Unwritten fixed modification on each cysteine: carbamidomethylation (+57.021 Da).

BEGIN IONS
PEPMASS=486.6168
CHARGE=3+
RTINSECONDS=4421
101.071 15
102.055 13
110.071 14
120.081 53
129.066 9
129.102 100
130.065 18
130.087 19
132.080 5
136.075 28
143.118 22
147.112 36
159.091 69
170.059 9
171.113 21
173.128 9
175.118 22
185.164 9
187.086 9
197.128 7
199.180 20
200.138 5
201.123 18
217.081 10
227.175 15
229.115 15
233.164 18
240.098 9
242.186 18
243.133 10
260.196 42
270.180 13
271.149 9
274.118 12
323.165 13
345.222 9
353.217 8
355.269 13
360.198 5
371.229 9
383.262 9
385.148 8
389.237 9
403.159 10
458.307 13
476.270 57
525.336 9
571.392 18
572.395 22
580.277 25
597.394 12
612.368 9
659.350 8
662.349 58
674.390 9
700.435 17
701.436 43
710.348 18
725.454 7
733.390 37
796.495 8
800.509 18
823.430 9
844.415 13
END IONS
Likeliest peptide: LKLLEQAWSELK
Chance of being right: 99%
Could also be: none
Precursor mass error: -0.3 ppm
Matched intensity: 47%
Bond coverage: 9 of 11
Precursor neutral mass: 1456.829 Da
Stretches of unproven order: L1-K2, L4-E5
Peak annotations: immonium Q at 101.071; immonium E at 102.055; y1-H2O at 129.102; y1-NH3 at 130.087; y1 at 147.112; immonium W at 159.091; b2 at 242.186; y2 at 260.196; y5-NH3²⁺ at 323.165; b3 at 355.269; y3-H2O at 371.229; int(WSE-H2O) at 385.148; y3 at 389.237; int(WSE) at 403.159; y4 at 476.270; b5 at 597.394; y5 at 662.349; b6 at 725.454; y6 at 733.390; b7 at 796.495; y7-NH3 at 844.415
Apparently also in the isolation window: GLVELIVAR [z=2] - b2 at 171.113; y1 at 175.118; b3 at 270.180; y3 at 345.222; y4 at 458.307; y5 at 571.392; y6 at 700.435

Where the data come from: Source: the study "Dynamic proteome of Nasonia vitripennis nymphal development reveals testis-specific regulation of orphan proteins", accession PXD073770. Source species: Nasonia vitripennis. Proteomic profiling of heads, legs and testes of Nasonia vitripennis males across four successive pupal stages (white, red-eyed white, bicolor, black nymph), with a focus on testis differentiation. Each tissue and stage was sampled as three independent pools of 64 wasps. The peptides come from proteins digested with trypsin. Tandem mass spectra were obtained on Q Exactive HF.